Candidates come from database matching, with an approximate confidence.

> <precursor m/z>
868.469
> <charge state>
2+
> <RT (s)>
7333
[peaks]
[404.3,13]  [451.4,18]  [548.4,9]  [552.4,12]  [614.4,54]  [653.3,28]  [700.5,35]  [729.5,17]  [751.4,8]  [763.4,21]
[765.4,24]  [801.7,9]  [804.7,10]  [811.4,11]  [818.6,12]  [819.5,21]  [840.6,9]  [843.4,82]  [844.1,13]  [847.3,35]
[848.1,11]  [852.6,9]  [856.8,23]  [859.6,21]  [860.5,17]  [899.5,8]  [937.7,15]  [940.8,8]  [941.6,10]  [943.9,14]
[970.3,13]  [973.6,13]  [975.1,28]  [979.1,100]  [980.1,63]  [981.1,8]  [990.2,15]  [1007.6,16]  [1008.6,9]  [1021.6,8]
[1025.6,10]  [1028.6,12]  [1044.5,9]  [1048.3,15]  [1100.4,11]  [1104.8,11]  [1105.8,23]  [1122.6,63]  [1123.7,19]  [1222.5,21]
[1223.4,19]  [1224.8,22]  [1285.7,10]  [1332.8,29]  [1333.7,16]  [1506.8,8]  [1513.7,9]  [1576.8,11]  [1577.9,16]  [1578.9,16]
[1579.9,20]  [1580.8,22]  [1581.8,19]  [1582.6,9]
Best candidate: (tmtpro)-VC(cam)QALMDYK(tmtpro)
Probability correct: 0.99
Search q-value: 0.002
Matched peaks:
mz,ion
451.4,y1
614.4,y2
729.5,y3
860.5,y4
973.6,y5
1044.5,y6
1332.8,y8
404.3,b1
763.4,b4
1007.6,b6
1122.6,b7
1285.7,b8
843.4,y4-NH3
1008.6,b6 M+1
1123.7,b7 M+1
1333.7,y8 M+1

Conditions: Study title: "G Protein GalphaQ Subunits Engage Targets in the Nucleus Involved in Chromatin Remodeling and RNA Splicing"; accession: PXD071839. Sample organism: Homo sapiens. The sample: strain: HEK293A; material: cells; extract: streptavidin pulldown of biotinylated proteins; multiplexed conditions: Galphaq(Q209L)-TurboID, Galphaq(wild type)-TurboID, TurboID-CaaX control. enzyme=trypsin. Mass spectrometer Orbitrap Fusion, fragmentation CID. Fragments were measured at unit resolution, so match them within 0.5 m/z.